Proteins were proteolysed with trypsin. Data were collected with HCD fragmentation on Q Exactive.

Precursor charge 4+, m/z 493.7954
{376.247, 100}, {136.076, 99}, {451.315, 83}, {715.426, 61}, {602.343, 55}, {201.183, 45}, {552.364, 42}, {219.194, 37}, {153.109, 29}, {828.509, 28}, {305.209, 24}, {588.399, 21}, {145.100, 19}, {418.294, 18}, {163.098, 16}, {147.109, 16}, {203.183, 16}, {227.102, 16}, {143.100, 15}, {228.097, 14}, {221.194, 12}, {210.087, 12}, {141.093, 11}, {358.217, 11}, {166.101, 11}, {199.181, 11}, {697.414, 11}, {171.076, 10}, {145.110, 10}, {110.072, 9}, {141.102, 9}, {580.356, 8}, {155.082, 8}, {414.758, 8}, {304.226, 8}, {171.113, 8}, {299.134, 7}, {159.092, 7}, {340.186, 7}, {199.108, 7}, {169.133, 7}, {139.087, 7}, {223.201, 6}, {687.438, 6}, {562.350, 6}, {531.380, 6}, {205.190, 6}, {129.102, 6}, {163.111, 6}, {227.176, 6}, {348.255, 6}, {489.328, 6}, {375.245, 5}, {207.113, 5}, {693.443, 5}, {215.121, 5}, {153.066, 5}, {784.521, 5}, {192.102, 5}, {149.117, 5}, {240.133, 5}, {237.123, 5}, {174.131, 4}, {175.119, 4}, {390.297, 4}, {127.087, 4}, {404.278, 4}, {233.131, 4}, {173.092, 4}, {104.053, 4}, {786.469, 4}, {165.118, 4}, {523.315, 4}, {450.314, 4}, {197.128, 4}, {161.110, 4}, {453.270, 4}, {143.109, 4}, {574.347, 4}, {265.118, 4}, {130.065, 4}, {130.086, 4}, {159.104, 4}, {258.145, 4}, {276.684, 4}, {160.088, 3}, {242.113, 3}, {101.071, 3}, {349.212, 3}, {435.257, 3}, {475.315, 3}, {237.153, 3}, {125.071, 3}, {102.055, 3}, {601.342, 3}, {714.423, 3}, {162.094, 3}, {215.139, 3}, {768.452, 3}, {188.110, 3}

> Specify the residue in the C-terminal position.
Lysine, written K.

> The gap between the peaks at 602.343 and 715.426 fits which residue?
The two peaks differ by 113.083; this matches leucine or isoleucine (L/I), residue mass 113.084.

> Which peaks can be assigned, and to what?
451.32 y1+ +K(itraq8) | 552.36 y2+ +T | 276.68 y2++ | 358.22 y3++ +Y | 786.47 y4+ +A | 376.25 b1+ +(itraq8)-A | 602.34 b3+ +PE | 715.43 b4+ +L | 828.51 b5+ +L | 349.21 y3-H2O++ | 768.45 y4-H2O+ | 435.26 y5-H2O++ | 697.41 b4-H2O+ | 348.26 a1+ | 574.35 a3+ | 155.08 int. TA-H2O | 171.11 int. LG | 173.09 int. TA | 199.11 int. PE-CO | 199.18 int. LL-CO | 227.10 int. PE | 227.18 int. LL | 237.12 int. YT-CO | 240.13 int. LGS-H2O | 258.15 int. LGS | 265.12 int. YT | 340.19 int. PEL | 453.27 int. PELL | 102.06 immonium E | 136.08 immonium Y | 305.21 whole tag

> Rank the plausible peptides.
(itraq8)-APELLLGSTAYTK(itraq8)
ID confidence: confident